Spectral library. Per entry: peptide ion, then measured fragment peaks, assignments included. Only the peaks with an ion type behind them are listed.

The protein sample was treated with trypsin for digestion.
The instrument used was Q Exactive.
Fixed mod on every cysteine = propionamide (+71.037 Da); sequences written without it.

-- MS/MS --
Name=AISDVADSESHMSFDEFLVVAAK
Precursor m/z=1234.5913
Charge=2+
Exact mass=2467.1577
m/z	Relative intensity	Ion
110.072	15.4	imm. H
120.081	43.3	imm. F
129.103	32.6	y(1)-H2O
130.087	18.8	y(1)-NH3
147.113	44.2	y(1)
157.134	40.4	a(2)
185.129	40.5	b(2)
218.150	58.2	y(2)
289.187	88.3	y(3)
302.135	17.2	int(SDV)
373.173	33.0	int(SDVA)
387.187	49.4	b(4)
388.256	100.0	y(4)
486.257	31.9	b(5)
487.326	31.5	y(5)
600.413	14.1	y(6)
672.319	15.4	b(7)
796.830	14.4	b(15)++
861.351	60.4	b(16)++
934.894	22.4	b(17)++
935.389	28.7	b(17)++ M+1
1041.494	15.5	y(19)++
1094.469	16.7	b(11)-H2O
1112.484	20.0	b(11)
1142.536	15.2	y(21)++
1243.520	22.7	b(12)
1330.550	16.0	b(13)
1356.685	22.9	y(12)
1493.740	16.7	y(13)
1580.778	15.4	y(14)
1721.702	20.8	b(16)
1868.771	16.5	b(17)
How sure: 0.99